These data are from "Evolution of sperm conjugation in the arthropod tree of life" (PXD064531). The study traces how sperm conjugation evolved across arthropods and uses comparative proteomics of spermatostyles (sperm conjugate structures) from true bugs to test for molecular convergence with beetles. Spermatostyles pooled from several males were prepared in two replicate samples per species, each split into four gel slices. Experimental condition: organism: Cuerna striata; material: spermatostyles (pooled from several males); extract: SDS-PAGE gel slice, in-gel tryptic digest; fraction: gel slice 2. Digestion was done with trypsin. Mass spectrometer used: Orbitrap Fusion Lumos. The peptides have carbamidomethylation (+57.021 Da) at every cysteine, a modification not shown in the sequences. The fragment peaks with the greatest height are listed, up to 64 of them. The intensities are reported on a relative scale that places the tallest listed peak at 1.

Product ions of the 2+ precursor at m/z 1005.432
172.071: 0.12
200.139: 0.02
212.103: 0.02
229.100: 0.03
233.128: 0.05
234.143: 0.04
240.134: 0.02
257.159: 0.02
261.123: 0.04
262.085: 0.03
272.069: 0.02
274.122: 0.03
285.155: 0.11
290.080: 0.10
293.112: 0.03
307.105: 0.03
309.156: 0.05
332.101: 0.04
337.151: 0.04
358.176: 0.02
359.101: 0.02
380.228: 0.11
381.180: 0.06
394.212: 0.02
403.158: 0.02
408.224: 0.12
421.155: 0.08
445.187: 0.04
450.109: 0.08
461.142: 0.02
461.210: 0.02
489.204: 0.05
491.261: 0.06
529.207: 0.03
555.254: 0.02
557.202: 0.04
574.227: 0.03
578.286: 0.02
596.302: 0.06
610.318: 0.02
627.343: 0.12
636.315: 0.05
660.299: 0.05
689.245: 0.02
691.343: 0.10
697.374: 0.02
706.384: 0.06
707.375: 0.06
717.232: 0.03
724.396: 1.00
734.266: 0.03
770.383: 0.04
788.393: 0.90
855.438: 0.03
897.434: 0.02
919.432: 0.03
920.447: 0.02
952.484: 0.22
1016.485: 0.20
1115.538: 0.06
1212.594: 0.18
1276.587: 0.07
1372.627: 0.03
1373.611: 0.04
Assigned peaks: [(234.14, "y2"), (381.18, "y3"), (691.34, "y6"), (788.39, "y7"), (919.43, "y8"), (1016.49, "y9"), (1276.59, "y11"), (172.07, "b2"), (285.16, "b3"), (445.19, "b4"), (574.23, "b5"), (734.27, "b6"), (627.34, "y6-CH4SO"), (724.40, "y7-CH4SO"), (770.38, "y7-H2O"), (855.44, "y8-CH4SO"), (952.48, "y9-CH4SO"), (1372.63, "y12-CH4SO"), (557.20, "b5-NH3"), (717.23, "b6-NH3"), (257.16, "a3"), (309.16, "PPN internal"), (358.18, "PYP internal"), (408.22, "PPNV internal"), (421.16, "CPY internal"), (450.11, "CEC internal"), (555.25, "PPNVM(+15.99) internal"), (636.32, "PMPPNV internal")]
Peptide: GNLCECPYPMPPNVM(+15.99)SK
P(correct): 99%
Mods: oxidation on M15; Molecular formula: C84H132N22O27S4; Intensity explained: 71%; Bond coverage: 11 of 16; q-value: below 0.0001; Measured neutral mass: 2008.849 Da; Order not shown by the fragments: G1-N2, P7-Y8, P12-V14, S16-K17